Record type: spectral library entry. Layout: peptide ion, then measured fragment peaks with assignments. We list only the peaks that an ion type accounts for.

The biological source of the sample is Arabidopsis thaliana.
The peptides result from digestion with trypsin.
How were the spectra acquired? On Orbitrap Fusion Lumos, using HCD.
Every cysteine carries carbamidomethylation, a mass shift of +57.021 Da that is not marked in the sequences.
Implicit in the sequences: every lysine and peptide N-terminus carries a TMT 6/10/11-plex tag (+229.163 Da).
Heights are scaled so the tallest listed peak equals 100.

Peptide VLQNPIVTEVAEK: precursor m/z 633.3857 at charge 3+
230.170(22) (whole tag)
376.276(41) (y1)
505.319(28) (y2)
570.382(16) (b3)
576.356(51) (y3)
675.424(27) (y4)
684.425(100) (b4)
804.466(8) (y5)
894.561(17) (b6)
905.515(20) (y6)
1004.585(13) (y7)
How sure: near certain

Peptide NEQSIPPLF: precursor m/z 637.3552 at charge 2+
120.081(16) (Imm-F)
183.149(13) (internal-IP-CO)
195.113(5) (internal-PP)
211.144(21) (internal-IP)
230.171(12) (whole tag)
279.171(7) (y2)
308.197(16) (internal-IPP)
344.214(4) (b1)
376.224(24) (y3)
473.277(91) (y4)
601.316(23) (b3)
660.353(17) (a4)
670.338(29) (b4-H2O)
688.348(100) (b4)
773.438(33) (a5)
783.421(15) (b5-H2O)
801.432(48) (b5)
How sure: near certain

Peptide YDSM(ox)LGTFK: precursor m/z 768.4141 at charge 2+
230.170(10) (whole tag)
365.239(5) (a1)
376.276(5) (y1)
393.234(3) (b1)
508.261(9) (b2)
523.345(4) (y2)
567.298(2) (a3)
595.293(3) (b3)
624.392(2) (y3)
678.330(2) (b4-CH4SO)
681.414(5) (y4)
736.414(100) (p-CH4SO(2+))
742.328(1) (b4)
759.408(2) (p-H2O(2+))
791.414(2) (b5-CH4SO)
794.498(3) (y5)
848.434(1) (b6-CH4SO)
877.535(3) (y6-CH4SO)
949.481(2) (b7-CH4SO)
964.567(6) (y7-CH4SO)
1079.593(3) (y8-CH4SO)
1096.550(1) (b8-CH4SO)
How sure: near certain

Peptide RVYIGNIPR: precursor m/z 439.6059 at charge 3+
136.076(49) (Imm-Y)
158.093(10) (y1-NH3)
175.119(33) (y1)
193.640(24) (b1(2+))
230.171(22) (whole tag)
255.146(50) (y2-NH3)
272.172(34) (y2)
324.706(13) (b3(2+))
385.257(10) (y3)
409.759(16) (b5(2+))
466.781(98) (b6(2+))
468.314(60) (b2-NH3)
499.300(16) (y4)
523.322(12) (b7(2+))
556.321(100) (y5)
631.378(54) (b3-NH3)
669.405(24) (y6)
832.467(15) (y7)
931.539(11) (y8)
932.551(44) (b6)
How sure: near certain

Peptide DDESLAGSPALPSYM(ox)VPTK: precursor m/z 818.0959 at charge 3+
136.076(10) (Imm-Y)
169.097(9) (internal-PA)
230.170(43) (whole tag)
376.276(47) (y1)
477.323(7) (y2)
495.191(14) (internal-PSYM(ox))
574.377(100) (y3)
594.262(8) (internal-PSYM(ox)V)
673.446(15) (y4)
676.299(11) (b4)
789.384(18) (b5)
860.421(17) (b6)
917.444(12) (b7)
976.480(7) (a8)
986.464(14) (b8-H2O)
1004.475(30) (b8)
1103.635(11) (y8-CH4SO)
1104.636(13) (y8-CH4SO isotope)
1167.626(12) (y8)
1168.630(14) (y8 isotope)
1172.564(23) (b10)
1285.644(14) (b11)
1286.648(19) (b11 isotope)
How sure: near certain